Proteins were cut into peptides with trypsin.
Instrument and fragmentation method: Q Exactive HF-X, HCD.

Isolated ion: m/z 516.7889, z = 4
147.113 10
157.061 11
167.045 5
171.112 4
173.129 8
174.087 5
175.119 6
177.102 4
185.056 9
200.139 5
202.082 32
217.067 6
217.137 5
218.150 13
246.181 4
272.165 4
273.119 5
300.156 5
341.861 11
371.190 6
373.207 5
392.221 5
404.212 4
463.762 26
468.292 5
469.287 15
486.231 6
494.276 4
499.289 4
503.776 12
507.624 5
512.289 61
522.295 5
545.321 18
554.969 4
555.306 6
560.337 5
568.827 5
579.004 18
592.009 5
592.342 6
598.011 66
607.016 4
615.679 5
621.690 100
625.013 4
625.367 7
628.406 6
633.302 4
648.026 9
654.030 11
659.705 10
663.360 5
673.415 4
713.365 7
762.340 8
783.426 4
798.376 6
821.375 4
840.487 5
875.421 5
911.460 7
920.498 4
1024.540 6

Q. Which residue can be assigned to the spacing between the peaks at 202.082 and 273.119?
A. The spacing of 71.037 matches alanine (A), whose residue mass is 71.037.

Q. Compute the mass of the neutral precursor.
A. 2063.126 Da, where the mass equals 4 times (m/z − 1.00728).

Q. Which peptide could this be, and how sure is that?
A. SNAGTLDRLLPPVGTGRSPR
Probability correct: 99%

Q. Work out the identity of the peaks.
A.
621.690	y18^3
598.011	y17^3
512.289	y10^2
202.082	b2
463.762	y9^2
579.004	y16^3
545.321	y15^3
469.287	y13^3
503.776	y10-17^2
341.861	y10^3
659.705	y19^3
185.056	b2-17
713.365	y7-17
625.367	y12^2
911.460	b9-17
175.119	y1
798.376	b8-17
1024.540	b10-17
273.119	b3
507.624	y14^3
174.087	a2
568.827	y11^2

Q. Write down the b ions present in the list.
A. b2 and b3.

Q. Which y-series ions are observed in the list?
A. y1, y9, y10, y11, y12, y13, y14, y15, y16, y17, y18 and y19.